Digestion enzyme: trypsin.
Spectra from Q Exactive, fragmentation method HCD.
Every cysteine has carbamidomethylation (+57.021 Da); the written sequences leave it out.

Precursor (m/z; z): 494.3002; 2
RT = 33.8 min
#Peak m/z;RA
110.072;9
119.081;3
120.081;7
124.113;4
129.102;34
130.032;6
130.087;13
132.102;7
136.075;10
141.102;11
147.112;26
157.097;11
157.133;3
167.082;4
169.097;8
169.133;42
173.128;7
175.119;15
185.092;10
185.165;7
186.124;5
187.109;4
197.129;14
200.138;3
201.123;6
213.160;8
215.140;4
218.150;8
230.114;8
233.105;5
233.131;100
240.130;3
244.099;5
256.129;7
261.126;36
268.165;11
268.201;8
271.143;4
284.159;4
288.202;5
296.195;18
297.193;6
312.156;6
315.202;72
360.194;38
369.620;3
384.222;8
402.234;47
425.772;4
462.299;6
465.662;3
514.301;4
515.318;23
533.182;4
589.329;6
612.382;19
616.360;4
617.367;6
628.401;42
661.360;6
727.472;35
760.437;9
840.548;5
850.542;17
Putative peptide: M[Oxidation]LVIISPAK
Estimated confidence: 0.99
Chemical formula: C45H82N10O12S
Precursor error: +2.4 ppm
Matched intensity: 69%
Bond coverage: 8 of 8
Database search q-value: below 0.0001
Peaks accounted for:
- 129.102: y1-H2O
- 130.087: y1-NH3
- 141.102: PA-CO internal
- 147.112: y1
- 157.097: SP-CO internal
- 167.082: SP-H2O internal
- 169.097: PA internal
- 185.092: SP internal
- 185.165: LV-CO internal
- 197.129: b2-CH4SO
- 200.138: y2-H2O
- 201.123: y2-NH3
- 213.160: LV internal
- 218.150: y2
- 233.131: a2
- 256.129: SPA internal
- 261.126: b2
- 296.195: b3-CH4SO
- 297.193: y3-H2O
- 315.202: y3
- 360.194: b3
- 384.222: y4-H2O
- 402.234: y4
- 462.299: prec-CH4SO(2+)
- 515.318: y5
- 628.401: y6
- 727.472: y7
- 840.548: y8